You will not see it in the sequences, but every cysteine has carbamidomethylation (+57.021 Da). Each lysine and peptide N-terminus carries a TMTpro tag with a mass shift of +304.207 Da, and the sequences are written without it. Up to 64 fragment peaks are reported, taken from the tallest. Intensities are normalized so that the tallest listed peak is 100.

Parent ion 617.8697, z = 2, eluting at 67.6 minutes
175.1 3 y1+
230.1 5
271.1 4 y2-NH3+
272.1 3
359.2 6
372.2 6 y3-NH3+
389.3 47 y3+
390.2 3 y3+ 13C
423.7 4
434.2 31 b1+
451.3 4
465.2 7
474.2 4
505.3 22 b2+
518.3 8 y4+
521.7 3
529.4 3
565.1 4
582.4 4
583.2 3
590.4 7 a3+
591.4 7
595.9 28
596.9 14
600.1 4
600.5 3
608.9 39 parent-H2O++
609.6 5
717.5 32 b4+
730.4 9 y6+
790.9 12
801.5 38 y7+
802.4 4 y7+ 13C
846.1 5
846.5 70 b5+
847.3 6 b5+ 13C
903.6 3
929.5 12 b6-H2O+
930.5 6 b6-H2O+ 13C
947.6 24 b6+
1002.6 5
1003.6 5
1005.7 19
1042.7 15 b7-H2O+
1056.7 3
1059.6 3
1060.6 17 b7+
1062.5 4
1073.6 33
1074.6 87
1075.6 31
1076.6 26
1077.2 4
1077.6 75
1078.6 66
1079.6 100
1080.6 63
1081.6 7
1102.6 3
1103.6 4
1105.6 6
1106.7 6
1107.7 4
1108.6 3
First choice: EALVETLR (0.99)
Modifications: only the fixed ones | Monoisotopic mass: 1233.7253 Da | Precursor error: -0.4 ppm | Share of listed intensity explained: 37% | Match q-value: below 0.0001 | From protein: FAD-dependent oxidoreductase (KY5_5986c, A0A291QHP9)

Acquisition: Sample source (organism): Streptomyces formicae. Sample details: material: whole-cell biomass; medium: SFM agar; time: 5 days growth. Digestion of the proteins employed trypsin. The fragmentation method was CID, and the measurements were made on Orbitrap Eclipse. Fragments were measured at unit resolution, so match them within 0.5 m/z.